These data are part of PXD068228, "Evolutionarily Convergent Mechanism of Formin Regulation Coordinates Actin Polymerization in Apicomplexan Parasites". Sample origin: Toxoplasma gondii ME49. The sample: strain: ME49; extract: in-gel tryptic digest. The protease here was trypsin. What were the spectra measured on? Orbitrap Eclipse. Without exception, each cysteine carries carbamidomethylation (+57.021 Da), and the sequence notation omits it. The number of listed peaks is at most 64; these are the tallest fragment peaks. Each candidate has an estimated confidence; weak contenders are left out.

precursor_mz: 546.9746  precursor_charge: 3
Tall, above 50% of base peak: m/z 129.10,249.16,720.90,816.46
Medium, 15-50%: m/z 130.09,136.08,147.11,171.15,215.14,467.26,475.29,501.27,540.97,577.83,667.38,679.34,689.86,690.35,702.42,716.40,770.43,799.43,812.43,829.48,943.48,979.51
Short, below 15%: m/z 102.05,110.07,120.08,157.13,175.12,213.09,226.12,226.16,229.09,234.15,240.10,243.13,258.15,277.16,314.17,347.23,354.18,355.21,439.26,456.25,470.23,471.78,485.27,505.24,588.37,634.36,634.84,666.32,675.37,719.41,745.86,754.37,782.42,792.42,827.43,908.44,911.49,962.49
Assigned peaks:
147.11 y1 +K
501.27 y4 +PEQ
716.40 y6 +SK
829.48 y7 +L
471.78 y8++ +I
577.83 y10++ +PD
634.36 y11++ +I
485.27 b4
129.10 y1-H2O
130.09 y1-NH3
258.15 y2-NH3
354.18 b3-H2O
467.26 b4-H2O
679.34 b6-H2O
792.42 b7-H2O
102.05 a1
540.97 parent-H2O+++
Possible identities:
1. ENKIPDILSKPEQK (confidence 99%)
Calculated monoisotopic mass: 1637.8988 Da
Error: +1.9 ppm
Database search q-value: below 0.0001
Protein match: RNA recognition motif-containing protein (TGME49_265250, S8EZA8)
Protein positions: 1191-1204
Organism: Toxoplasma gondii
Neutral mass: 1637.902 Da
Residues the ladder does not order: E1-K3, P5-D6, S9-K10, P11-Q13
Likely co-fragmented peptide: LYNNIQLSK/2 at m/z 546.81, with y2 234.15, b2 277.16, y3 347.23, y4 475.29, b4 505.24, y5 588.37, y6 702.42, y7 816.46